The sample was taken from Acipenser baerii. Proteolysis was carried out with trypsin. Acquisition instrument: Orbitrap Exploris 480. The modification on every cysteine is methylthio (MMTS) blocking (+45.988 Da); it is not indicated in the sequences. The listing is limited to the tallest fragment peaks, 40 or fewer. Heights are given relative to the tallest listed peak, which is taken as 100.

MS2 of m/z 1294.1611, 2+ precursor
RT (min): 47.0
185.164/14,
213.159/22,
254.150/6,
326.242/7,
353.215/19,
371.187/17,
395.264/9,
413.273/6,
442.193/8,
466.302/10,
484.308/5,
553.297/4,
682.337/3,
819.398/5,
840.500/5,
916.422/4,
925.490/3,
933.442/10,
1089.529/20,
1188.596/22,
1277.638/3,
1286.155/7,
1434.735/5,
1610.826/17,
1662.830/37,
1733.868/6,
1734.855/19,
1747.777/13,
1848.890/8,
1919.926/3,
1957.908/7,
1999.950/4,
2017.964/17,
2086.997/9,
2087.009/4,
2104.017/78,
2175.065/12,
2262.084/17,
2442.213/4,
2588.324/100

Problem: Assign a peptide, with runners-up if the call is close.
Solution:
1) VIISAPSADAPMFVVGVNHEKYDK [almost certain, 99%]

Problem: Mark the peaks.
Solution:
- 553.297: y4
- 682.337: y5
- 819.398: y6
- 933.442: y7
- 1089.529: y9
- 1188.596: y10
- 1434.735: y12
- 1662.830: y14
- 1733.868: y15
- 1848.890: y16
- 1919.926: y17
- 2104.017: y19
- 2175.065: y20
- 2262.084: y21
- 213.159: b2
- 326.242: b3
- 413.273: b4
- 484.308: b5
- 925.490: b10
- 916.422: y7-NH3
- 2086.997: y19-NH3
- 395.264: b4-H2O
- 466.302: b5-H2O
- 185.164: a2
- 442.193: int. PSADA

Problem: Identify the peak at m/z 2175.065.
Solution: mz=2175.065; ion=y20; description=the last 20 residues (APSADAPMFVVGVNHEKYDK), charge 1+